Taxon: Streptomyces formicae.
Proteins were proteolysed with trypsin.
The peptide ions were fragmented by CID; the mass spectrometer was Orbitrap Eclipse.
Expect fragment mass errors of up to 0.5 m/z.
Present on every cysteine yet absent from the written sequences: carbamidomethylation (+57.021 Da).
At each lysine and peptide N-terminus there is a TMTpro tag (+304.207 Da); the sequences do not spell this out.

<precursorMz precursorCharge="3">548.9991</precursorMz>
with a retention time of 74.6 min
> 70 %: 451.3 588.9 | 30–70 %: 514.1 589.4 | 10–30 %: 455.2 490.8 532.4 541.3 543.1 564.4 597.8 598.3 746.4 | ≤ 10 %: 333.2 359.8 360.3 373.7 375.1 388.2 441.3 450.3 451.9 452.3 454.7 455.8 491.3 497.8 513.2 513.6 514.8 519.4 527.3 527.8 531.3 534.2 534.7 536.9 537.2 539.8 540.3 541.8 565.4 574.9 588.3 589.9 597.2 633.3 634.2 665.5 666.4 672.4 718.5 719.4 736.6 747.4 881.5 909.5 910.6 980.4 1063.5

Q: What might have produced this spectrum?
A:
* AEQLYATLK (prob. 0.99)

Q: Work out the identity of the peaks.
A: 333.2 [y3^2+], 359.8 [y4-H2O^2+], 373.7 [b4^2+], 441.3 [y5-H2O^2+], 450.3 [y5^2+], 451.3 [y1], 455.2 [b5^2+], 490.8 [b6^2+], 532.4 [b7-H2O^2+], 541.3 [b7^2+], 543.1 [precursor-H2O^3+], 564.4 [y2], 565.4 [y2 isotope], 588.9 [b8-H2O^2+], 597.8 [b8^2+], 633.3 [b3], 634.2 [b3 isotope], 665.5 [y3], 666.4 [y3 isotope], 736.6 [y4], 746.4 [b4], 747.4 [b4 isotope], 909.5 [b5], 910.6 [b5 isotope]

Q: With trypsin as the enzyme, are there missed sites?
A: Missed cleavages: none.

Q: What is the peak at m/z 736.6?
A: mz=736.6; ion=y4; description=the last 4 residues (ATLK), charge 1+